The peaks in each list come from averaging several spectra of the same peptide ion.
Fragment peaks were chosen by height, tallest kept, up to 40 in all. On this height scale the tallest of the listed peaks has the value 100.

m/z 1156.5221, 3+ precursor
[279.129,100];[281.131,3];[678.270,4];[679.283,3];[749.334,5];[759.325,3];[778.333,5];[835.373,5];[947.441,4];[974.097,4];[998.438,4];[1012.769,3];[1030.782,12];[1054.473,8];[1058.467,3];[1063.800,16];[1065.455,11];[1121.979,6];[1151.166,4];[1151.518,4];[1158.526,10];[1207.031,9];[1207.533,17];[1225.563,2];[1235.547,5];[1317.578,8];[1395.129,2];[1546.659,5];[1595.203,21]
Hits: {"SGVYTSDHC[Carbamidomethyl]GTTPMDVNHAVLAVGYGVEDGVPY": 0.90}
Mods: carbamidomethylation on C9 | Calculated monoisotopic mass: 3466.5446 Da | Matched intensity: 67% | Backbone bonds with an ion: 8 of 32 | Source protein: Cysteine proteinase 2 (CCP2, Q10717) | Species: Zea mays
Assignments:
279.129,y2
679.283,y6
778.333,y7
835.373,y8
998.438,y9
1065.455,b20++
1121.979,b21++
1207.031,b23++
1207.533,y12-H2O
1225.563,y12
1235.547,b24++
1395.129,b27++
1595.203,b31++

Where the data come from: Origin (species): Zea mays. The spectra were recorded with CID fragmentation.